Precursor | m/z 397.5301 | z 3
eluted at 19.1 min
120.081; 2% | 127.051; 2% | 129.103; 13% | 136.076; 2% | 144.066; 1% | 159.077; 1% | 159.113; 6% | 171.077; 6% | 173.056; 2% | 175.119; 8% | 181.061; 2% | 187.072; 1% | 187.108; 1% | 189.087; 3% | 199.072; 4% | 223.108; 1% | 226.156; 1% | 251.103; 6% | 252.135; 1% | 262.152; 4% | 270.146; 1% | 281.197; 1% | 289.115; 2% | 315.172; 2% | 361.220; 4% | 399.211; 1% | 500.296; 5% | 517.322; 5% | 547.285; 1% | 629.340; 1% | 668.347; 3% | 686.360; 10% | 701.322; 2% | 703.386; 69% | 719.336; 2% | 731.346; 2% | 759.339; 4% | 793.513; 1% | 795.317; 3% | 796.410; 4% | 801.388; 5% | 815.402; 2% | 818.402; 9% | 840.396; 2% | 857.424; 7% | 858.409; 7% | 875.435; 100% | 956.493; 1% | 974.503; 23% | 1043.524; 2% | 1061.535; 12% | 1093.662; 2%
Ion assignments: int. GE-CO = 159.077, int. SV-CO = 159.113, int. GD = 173.056, y1 = 175.119, int. GE = 187.072, int. SV = 187.108, a2 = 189.087, b2-H2O = 199.072, y2 = 262.152, y5-NH3++ = 315.172, y3 = 361.220, y4-NH3 = 500.296, y4 = 517.322, y5-NH3 = 629.340, y6-NH3 = 686.360, y6 = 703.386, y7-NH3 = 801.388, y8-H2O = 857.424, y8-NH3 = 858.409, y8 = 875.435, y9-H2O = 956.493, y9 = 974.503, y10-H2O = 1043.524, y10 = 1061.535
Best hit: ESVGDGERVSR
How sure: confident, 99%
Chemical formula: C46H79N17O20 | Error: -0.2 ppm | Intensity explained: 78% | From protein: Alpha-2-macroglobulin receptor-associated protein (LRPAP1, P30533) | Organism: Homo sapiens | Precursor neutral mass: 1189.568 Da

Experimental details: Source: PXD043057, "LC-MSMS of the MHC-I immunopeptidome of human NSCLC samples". Biological source: Homo sapiens. Conditions of this sample: material: lung tumor tissue; clinical group: non-small cell lung carcinoma; extract: MHC class I immunoprecipitation (W6/32), eluted peptides. Protease treatment was omitted before the peptides were measured. Mass spectrometer: orbitrap.